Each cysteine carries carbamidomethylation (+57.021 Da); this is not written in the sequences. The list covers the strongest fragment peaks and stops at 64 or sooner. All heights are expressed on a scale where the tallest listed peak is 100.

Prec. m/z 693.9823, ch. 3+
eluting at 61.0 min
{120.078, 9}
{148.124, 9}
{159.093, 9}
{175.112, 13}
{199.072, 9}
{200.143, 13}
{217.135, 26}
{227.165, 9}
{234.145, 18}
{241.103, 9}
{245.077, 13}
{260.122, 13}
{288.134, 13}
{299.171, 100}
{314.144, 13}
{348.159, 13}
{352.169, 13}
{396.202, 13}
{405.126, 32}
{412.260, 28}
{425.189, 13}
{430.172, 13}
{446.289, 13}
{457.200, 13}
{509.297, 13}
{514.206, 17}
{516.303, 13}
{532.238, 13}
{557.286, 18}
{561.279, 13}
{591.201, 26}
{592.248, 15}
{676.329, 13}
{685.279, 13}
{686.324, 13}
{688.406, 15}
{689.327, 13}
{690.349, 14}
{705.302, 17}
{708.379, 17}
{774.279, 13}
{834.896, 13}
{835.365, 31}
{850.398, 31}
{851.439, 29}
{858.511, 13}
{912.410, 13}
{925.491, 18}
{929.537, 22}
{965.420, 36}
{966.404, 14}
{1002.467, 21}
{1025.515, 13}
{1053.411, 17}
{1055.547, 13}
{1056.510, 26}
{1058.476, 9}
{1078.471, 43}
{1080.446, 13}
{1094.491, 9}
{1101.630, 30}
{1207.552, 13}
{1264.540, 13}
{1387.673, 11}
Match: VAQIPFCGEIDCEDWIK (90%)
Modifications: only the fixed ones; Elemental formula: C92H138N22O29S2; Theoretical neutral mass: 2078.9441 Da; Mass error: -9.2 ppm; Explained intensity: 24%; Bonds covered: 7 of 16; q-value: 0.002; Observed mass: 2078.925 Da; Order not shown by the fragments: V1-Q3, P5-C7, D11-C12, E13-K17
Peak labels: 159.09 -> Imm-W; 299.17 -> b3; 412.26 -> b4; 690.35 -> y5; 965.42 -> y7; 1002.47 -> b9; 1078.47 -> y8; 1207.55 -> y9; 1264.54 -> y10

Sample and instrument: Digest: trypsin.